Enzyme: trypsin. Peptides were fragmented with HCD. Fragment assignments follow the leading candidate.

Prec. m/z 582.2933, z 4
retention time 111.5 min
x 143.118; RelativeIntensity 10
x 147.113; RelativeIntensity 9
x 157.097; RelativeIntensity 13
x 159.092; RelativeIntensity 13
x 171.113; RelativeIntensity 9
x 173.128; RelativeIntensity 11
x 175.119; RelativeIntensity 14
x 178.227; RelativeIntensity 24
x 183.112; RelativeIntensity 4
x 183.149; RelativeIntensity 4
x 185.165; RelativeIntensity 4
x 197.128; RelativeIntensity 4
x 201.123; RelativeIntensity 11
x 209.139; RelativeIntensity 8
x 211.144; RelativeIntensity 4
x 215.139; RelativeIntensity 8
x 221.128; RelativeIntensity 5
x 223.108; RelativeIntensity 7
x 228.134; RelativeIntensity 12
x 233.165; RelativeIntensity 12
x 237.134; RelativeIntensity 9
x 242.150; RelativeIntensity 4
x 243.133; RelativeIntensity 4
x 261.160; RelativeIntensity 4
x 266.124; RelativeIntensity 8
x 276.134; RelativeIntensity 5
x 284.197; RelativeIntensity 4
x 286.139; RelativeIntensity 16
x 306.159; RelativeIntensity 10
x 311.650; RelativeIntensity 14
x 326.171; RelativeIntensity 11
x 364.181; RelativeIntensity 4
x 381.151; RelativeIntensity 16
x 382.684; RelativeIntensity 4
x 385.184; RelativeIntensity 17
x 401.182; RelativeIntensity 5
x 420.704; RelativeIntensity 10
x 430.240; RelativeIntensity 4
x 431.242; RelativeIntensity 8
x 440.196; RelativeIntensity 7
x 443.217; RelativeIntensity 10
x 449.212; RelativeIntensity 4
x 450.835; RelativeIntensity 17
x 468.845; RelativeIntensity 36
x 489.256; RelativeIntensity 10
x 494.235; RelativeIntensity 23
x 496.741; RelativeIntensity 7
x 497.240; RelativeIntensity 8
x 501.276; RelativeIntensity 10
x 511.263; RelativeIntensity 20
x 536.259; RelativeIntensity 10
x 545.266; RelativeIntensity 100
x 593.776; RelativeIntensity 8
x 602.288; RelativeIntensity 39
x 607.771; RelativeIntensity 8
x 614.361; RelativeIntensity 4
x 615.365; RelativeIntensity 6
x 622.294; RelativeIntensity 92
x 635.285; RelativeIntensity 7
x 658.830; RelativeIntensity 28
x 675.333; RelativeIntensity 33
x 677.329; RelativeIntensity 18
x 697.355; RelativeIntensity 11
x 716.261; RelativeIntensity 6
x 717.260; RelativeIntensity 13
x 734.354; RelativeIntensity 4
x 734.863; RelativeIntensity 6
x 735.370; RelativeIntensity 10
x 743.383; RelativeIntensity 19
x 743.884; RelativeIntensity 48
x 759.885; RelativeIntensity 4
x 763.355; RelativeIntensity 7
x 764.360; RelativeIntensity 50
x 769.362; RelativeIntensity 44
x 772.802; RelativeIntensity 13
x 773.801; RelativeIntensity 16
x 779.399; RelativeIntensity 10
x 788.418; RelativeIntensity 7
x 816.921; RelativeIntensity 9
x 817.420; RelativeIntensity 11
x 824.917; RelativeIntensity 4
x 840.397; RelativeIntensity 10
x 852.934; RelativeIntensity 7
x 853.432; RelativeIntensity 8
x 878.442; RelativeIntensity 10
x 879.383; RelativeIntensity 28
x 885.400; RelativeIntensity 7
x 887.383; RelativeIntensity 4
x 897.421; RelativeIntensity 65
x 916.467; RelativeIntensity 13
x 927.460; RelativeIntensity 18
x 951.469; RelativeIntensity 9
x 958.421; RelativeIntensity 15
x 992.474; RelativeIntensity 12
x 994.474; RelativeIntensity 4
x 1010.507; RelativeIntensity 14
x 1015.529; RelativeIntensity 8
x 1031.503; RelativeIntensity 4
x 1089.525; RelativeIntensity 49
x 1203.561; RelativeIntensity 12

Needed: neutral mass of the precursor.
With 1.00728 as the proton mass, (m/z − 1.00728) × 4 = 2325.144 Da.

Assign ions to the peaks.
ion	m/z
int GI-CO	143.12
int GI	171.11
y(1)	175.12
int PL-CO	183.15
int PL	211.14
int LN	228.13
int LQ	242.15
b(2)	266.12
int QF	276.13
int GIL	284.20
y(2)	306.16
b(5)++	311.65
int PLD	326.17
b(3)	381.15
y(6)++	382.68
b(6)++	385.18
b(7)++	420.70
y(7)++	440.20
y(3)	443.22
b(8)++	449.21
b(4)	494.24
y(8)++	496.74
b(9)-NH3++	497.24
y(9)-H2O++	536.26
y(9)++	545.27
y(10)-NH3++	593.78
y(10)++	602.29
b(5)	622.29
y(11)++	658.83
y(5)	677.33
y(13)-NH3++	735.37
y(13)++	743.88
y(6)	764.36
b(6)	769.36
y(14)++	779.40
b(7)	840.40
y(15)++	852.93
y(15)++ isotope	853.43
y(7)	879.38
b(8)	897.42
y(8)	992.47
b(9)	1010.51
y(9)	1089.53
y(10)	1203.56

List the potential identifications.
{"HQDLQFAGILNPLDSPHHMR": "99%"}
Probable co-eluting peptide: GVEIC(+45.99)IATPGR [z=2] - b(2) 157.10, b(3) 286.14, y(4) 430.24, y(5) 501.28, y(6) 614.36, y(7) 763.36